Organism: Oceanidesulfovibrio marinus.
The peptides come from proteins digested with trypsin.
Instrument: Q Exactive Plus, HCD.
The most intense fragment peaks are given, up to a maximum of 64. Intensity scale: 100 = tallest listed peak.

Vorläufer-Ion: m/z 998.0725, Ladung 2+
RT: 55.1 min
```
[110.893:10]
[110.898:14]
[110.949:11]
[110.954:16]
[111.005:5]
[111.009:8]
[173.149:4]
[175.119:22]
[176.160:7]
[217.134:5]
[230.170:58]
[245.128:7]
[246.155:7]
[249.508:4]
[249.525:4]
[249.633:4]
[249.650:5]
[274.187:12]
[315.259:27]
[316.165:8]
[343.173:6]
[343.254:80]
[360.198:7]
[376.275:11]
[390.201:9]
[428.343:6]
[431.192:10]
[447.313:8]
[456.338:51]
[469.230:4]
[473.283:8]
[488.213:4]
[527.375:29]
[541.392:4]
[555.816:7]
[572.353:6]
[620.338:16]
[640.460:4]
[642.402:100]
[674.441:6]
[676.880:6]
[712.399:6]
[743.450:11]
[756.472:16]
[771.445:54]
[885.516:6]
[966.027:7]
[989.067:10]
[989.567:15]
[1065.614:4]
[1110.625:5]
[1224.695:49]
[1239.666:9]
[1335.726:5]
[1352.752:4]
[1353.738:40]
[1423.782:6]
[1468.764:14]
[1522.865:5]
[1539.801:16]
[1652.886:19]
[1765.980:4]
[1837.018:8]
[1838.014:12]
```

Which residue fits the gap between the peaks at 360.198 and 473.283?
A difference of 113.085 is observed; it matches leucine or isoleucine (L/I), residue mass 113.084.

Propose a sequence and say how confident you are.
{"[TMT6plex]-LLADEPEIELAVINAR": 0.99}

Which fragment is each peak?
b4+ at 642.402 | b1+ at 343.254 | cleaved tag at 230.170 | b5+ at 771.445 | b2+ at 456.338 | y11+ at 1224.695 | y12+ at 1353.738 | b3+ at 527.375 | a1+ at 315.259 | y1+ at 175.119 | y15+ at 1652.886 | y14+ at 1539.801 | y7+ at 756.472 | prec-H2O++ M+1 at 989.567 | y13+ at 1468.764 | a5+ at 743.450 | prec-H2O++ at 989.067 | b9+ at 1239.666 | y4+ at 473.283 | y3+ at 360.198 | y2+ at 246.155 | y10-NH3++ at 555.816 | y3-NH3+ at 343.173 | a2+ at 428.343 | y8+ at 885.516 | y5+ at 572.353 | b11+ at 1423.782 | y12-H2O+ at 1335.726 | b8+ at 1110.625 | b12+ at 1522.865 | b10+ at 1352.752 | internal EPEI at 469.230

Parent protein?
Glyceraldehyde-3-phosphate dehydrogenase (gap, A0A6P1ZHM0), residues 20 to 35.